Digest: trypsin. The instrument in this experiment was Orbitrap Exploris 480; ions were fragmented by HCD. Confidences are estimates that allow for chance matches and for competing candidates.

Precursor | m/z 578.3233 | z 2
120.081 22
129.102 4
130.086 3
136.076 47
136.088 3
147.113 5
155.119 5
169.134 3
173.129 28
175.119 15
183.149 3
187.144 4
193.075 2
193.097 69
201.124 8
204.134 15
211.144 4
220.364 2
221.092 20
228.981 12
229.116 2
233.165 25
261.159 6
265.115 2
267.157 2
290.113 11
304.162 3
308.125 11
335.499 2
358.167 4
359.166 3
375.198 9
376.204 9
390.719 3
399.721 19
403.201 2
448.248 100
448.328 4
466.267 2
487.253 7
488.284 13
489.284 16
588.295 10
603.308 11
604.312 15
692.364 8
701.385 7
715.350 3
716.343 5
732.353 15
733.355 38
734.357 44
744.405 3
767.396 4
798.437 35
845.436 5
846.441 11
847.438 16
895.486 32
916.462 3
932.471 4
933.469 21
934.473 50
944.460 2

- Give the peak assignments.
  120.081 Imm-F, 129.102 y1-H2O, 130.086 y1-NH3, 147.113 y1, 204.134 y2, 233.165 a2, 261.159 b2, 390.719 y8-H2O++, 399.721 y8++, 448.248 y9++, 466.267 int. PPLTG, 487.253 y5, 588.295 y6, 701.385 y7, 798.437 y8, 895.486 y9

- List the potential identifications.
  FLPPLTGPEGK, near certain, 99%

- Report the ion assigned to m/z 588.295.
  For m/z 588.295, the assignment is y6: the last 6 residues (TGPEGK), charge 1+.